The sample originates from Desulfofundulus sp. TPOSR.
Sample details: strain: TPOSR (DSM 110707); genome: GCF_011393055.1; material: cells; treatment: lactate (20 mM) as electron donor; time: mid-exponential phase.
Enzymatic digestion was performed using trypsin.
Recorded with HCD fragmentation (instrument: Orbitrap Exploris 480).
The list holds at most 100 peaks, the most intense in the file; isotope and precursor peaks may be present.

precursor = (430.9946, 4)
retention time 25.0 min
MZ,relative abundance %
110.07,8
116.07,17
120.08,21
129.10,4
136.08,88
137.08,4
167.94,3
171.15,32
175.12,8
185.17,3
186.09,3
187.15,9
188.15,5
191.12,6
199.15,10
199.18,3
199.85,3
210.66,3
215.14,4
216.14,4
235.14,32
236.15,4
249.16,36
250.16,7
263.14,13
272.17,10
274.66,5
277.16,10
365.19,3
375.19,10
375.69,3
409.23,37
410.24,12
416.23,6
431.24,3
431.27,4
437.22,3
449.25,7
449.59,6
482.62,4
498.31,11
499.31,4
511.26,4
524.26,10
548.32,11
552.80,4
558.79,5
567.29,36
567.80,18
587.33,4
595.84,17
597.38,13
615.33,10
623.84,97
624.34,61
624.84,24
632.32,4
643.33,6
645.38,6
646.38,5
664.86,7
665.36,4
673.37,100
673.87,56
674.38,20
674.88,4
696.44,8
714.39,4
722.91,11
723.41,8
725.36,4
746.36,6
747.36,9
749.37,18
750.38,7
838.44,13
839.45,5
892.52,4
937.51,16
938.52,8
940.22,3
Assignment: LYVVILRDPQDHPR - 99%
PTMs: none; Monoisotopic mass: 1719.9420 Da; Precursor mass error: +4.2 ppm; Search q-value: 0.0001; Protein: Bifunctional phosphoglucose/phosphomannose isomerase (SAMN02745219_00584, A0A1M6C3N7); Neutral mass: 1719.949 Da; Order taken from the database: L1-Y2, L6-D8, P9-Q10
Explained peaks:
110.07 → H immonium
136.08 → Y immonium
137.08 → Y immonium isotope
171.15 → internal-VV-CO
175.12 → y1
199.15 → internal-VV
235.14 → internal-YV-CO
236.15 → internal-YV-CO isotope
249.16 → a2
250.16 → a2 isotope
263.14 → internal-YV
272.17 → y2
277.16 → b2
375.19 → y6++
375.69 → y6++ isotope
409.23 → y3
410.24 → y3 isotope
416.23 → y10+++
449.25 → y11+++
449.59 → y11+++ isotope
498.31 → internal-ILRD
499.31 → internal-ILRD isotope
524.26 → y4
558.79 → y9-NH3++
567.29 → y9++
567.80 → y9++ isotope
615.33 → y10-NH3++
623.84 → y10++
624.34 → y10++ isotope
624.84 → y10++ 2nd isotope
664.86 → y11-NH3++
665.36 → y11-NH3++ isotope
673.37 → y11++
673.87 → y11++ isotope
674.38 → y11++ 2nd isotope
674.88 → y11++ 3rd isotope
714.39 → y12-NH3++
722.91 → y12++
723.41 → y12++ isotope
749.37 → y6
750.38 → y6 isotope